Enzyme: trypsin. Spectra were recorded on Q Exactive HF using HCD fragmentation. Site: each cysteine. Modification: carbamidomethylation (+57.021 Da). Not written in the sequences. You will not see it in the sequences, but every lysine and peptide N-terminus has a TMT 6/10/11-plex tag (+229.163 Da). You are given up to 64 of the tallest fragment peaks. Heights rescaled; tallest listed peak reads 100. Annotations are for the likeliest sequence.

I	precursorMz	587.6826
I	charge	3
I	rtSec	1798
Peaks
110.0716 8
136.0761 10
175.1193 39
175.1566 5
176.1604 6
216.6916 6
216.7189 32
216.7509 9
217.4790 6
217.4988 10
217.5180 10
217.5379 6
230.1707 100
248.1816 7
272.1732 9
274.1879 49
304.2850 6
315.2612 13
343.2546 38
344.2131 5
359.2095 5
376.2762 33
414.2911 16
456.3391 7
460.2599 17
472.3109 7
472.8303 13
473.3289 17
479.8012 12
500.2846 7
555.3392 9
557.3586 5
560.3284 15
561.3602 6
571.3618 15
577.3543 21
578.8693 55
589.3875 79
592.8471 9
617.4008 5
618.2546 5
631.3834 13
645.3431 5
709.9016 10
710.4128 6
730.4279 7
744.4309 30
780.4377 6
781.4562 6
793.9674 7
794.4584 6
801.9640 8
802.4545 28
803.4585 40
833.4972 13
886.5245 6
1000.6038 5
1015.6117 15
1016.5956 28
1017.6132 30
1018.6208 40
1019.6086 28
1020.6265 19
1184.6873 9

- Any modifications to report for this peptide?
  No.

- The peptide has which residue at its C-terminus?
  Arginine (R).

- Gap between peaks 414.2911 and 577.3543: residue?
  The observed gap, 163.0632, agrees with the residue mass of tyrosine (Y), 163.0633.

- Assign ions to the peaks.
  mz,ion
175.1193,y1
274.1879,y2
500.2846,y4
479.8012,y6^2+
1184.6873,y8
592.8471,y8^2+
709.9016,y10^2+
343.2546,b1
414.2911,b2
577.3543,b3
803.4585,b5
631.3834,b7^2+
744.4309,b9^2+
793.9674,b10^2+
315.2612,a1
136.0761,Imm-Y
230.1707,intact tag

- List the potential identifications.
  * LAYPETKPEVR (0.99)

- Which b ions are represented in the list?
  b1, b2, b3, b5, b7, b9 and b10.

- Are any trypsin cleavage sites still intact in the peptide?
  Count: 0.

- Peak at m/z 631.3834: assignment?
  Peak m/z 631.3834 -> b7^2+: the first 7 residues (LAYPETK), charge 2+.